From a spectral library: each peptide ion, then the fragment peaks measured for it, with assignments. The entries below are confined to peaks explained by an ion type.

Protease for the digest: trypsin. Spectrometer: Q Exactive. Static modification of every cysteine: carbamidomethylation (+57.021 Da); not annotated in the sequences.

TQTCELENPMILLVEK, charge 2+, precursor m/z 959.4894
147.113;111 [y1]
212.103;158 [b2-H2O]
213.088;144 [b2-NH3]
230.114;999 [b2]
262.086;169 [internal-TC]
276.154;135 [y2]
290.081;140 [internal-CE]
375.223;478 [y3]
391.128;242 [internal-TCE]
488.308;283 [y4]
601.389;285 [y5]
602.221;149 [b5-H2O]
942.573;873 [y8]
1056.618;628 [y9]
1185.655;493 [y10]
1186.663;496 [y10 13C]
1298.734;509 [y11]
1688.865;280 [y14]
1689.876;534 [y14 13C]
Assignment confidence: 99%

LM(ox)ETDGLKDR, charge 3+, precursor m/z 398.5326
175.119;999 [y1]
197.128;72 [b2-CH4SO]
249.091;95 [internal-M(ox)E-CO]
261.127;113 [b2]
277.086;104 [internal-M(ox)E]
290.146;343 [y2]
294.676;282 [y5(2+)]
418.240;606 [y3]
458.230;102 [y8-H2O(2+)]
588.344;492 [y5]
703.380;442 [y6]
804.422;435 [y7]
Assignment confidence: 99%